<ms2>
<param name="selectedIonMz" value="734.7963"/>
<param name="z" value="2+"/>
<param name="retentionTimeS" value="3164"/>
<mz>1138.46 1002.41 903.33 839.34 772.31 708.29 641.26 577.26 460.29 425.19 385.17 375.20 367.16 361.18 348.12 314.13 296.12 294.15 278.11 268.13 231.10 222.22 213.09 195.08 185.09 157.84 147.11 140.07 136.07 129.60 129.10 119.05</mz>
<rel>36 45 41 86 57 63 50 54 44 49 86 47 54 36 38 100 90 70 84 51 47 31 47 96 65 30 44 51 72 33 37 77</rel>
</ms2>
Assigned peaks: y1 +K 147.11 | y2 +M(+15.99) 294.15 | y3 +M 425.19 | y5 +TD 641.26 | y6 +M 772.31 | y7 +M 903.33 | b2 +ET 231.10 | y1-18 129.10 | y5-64 577.26 | y7-64 839.34 | y8-64 1002.41 | b2-18 213.09 | b3-18 314.13 | b4-18 385.17 | MTD internal 348.12 | imm. Y 136.07
Suggested sequence: ETTAYMMTDMM(+15.99)K
Posterior probability: 80%
Could also be: ETTAYMMTDM(+15.99)MK, probability 15%
The site of the modification is ambiguous.
Protein: Penicillin-binding protein 1A (ponA, Q04707) | Position in protein: 525-536 | Precursor neutral mass: 1467.578 Da

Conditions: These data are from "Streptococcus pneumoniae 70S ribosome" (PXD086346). The biological material was derived from Streptococcus pneumoniae TIGR4. Conditions of this sample: strain: TIGR4; material: purified 70S ribosome; genotype: wild type; extract: in-gel trypsin digest, three gel slices. For digestion, trypsin was used. The instrument used was Q Exactive HF.